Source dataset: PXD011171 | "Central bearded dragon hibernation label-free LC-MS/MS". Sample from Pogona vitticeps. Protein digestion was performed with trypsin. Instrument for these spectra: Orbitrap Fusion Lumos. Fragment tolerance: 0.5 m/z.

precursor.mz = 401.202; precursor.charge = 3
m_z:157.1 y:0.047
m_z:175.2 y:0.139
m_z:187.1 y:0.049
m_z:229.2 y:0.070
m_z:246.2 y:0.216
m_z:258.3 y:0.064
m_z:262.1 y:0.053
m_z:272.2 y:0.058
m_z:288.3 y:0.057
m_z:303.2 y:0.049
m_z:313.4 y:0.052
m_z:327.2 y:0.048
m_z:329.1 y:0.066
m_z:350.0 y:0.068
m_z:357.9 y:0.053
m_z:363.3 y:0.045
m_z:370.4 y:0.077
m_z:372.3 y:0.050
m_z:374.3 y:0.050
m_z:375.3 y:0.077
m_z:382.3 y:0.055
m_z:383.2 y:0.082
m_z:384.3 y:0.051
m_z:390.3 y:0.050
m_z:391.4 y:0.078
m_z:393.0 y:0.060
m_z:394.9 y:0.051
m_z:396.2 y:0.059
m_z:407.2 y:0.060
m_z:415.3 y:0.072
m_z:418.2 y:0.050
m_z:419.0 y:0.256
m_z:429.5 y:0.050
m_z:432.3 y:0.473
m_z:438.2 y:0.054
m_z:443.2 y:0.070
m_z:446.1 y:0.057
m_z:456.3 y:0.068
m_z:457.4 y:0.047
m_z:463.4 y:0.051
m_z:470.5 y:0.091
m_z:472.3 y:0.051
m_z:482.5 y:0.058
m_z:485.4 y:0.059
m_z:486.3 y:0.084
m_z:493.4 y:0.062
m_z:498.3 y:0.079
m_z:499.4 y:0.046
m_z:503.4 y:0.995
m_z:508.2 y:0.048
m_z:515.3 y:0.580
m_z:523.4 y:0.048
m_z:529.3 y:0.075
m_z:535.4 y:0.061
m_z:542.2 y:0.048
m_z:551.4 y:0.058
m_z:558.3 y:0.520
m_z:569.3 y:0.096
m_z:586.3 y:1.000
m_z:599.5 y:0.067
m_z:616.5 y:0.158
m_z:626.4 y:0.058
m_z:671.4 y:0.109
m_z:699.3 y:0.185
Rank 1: REDNALAGEAR
Conf.: secure, 99%
Next best: none found
Modified residues: none; Theoretical neutral mass: 1200.5847 Da; Matched intensity: 55%; Cleavages seen: 7 of 10; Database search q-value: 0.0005; Species: Pogona vitticeps; Neutral mass: 1200.584 Da; Order taken from the database: R1-N4
Interpreted peaks: 175.2 [y(1)]; 246.2 [y(2)]; 375.3 [y(3)]; 383.2 [b(3)-18]; 432.3 [y(4)]; 486.3 [y(5)-17]; 498.3 [b(4)-17]; 503.4 [y(5)]; 515.3 [b(4)]; 569.3 [b(5)-17]; 586.3 [b(5)]; 616.5 [y(6)]; 671.4 [a(6)]; 699.3 [b(6)]